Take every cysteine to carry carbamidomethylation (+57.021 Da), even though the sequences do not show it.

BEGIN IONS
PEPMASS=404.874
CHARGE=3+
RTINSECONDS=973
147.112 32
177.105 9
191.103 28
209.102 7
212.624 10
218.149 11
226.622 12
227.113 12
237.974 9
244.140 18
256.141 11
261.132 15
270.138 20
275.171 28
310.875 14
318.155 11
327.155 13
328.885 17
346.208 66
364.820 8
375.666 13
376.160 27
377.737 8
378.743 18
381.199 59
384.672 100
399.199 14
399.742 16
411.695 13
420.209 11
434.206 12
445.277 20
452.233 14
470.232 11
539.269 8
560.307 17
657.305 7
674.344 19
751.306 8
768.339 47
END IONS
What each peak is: 147.112: y1; 191.103: b3^2; 209.102: internal HA; 218.149: y2; 226.622: b4^2; 227.113: b2-NH3; 244.140: b2; 261.132: b5-H2O^2; 270.138: b5^2; 275.171: y3; 318.155: b6-H2O^2; 327.155: b6^2; 346.208: y4; 375.666: b7-H2O^2; 376.160: b7-NH3^2; 381.199: b3; 384.672: b7^2; 399.199: p-NH3^3; 434.206: b8^2; 445.277: y5; 452.233: b4; 539.269: b5; 560.307: y6; 674.344: y7; 751.306: b7-NH3; 768.339: b7
Suggested sequence: SRHASNDVAGAK - 0.99
Mods: none
Molecular formula: C48H81N19O18
Theoretical neutral mass: 1211.6007 Da
Intensity explained: 80%
Bonds covered: 10 of 11
Observed mass: 1211.600 Da

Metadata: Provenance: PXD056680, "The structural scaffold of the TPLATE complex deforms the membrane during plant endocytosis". Derived from Arabidopsis thaliana. Digested with trypsin.